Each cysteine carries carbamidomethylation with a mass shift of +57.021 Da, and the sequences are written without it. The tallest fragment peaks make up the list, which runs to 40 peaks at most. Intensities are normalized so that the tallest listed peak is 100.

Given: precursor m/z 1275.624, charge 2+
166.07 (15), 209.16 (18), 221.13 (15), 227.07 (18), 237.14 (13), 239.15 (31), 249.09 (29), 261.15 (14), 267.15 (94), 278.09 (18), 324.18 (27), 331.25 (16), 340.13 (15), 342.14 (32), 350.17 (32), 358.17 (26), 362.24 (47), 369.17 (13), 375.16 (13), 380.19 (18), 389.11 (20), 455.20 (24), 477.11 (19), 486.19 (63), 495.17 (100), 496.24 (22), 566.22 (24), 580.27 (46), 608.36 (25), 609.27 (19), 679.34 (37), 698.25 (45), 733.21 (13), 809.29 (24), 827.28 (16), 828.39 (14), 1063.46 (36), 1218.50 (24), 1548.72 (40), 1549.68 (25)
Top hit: HELDIAPPEPPYQPDEIYDALK
Posterior probability: 90%
Elemental formula: C117H172N26O38
Backbone bonds with an ion: 9 of 21
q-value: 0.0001
Source protein: Ribosomal protein uL16 3-hydroxylase (roxA, P27431)
Measured neutral mass: 2549.233 Da
Stretches of unproven order: H1-E2, P7-E9, P10-Q13, P14-I17, Y18-D19, A20-K22
Peak identities:
mz,ion
331.25,y_3
609.27,y_5
1063.46,y_9
1548.72,y_13
267.15,b_2
380.19,b_3
495.17,b_4
608.36,b_5
679.34,b_6
249.09,b_2-H2O
362.24,b_3-H2O
477.11,b_4-H2O
239.15,a_2
580.27,a_5
496.24,b_4 M+1
1549.68,y_13 M+1

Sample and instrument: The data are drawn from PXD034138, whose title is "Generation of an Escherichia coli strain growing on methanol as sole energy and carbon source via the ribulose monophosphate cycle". Biological source: Escherichia coli. Conditions of this sample: material: cells. Enzyme used for proteolysis: trypsin. Data were collected on Orbitrap Fusion Lumos. MS2 resolution: low (0.5 m/z tolerance).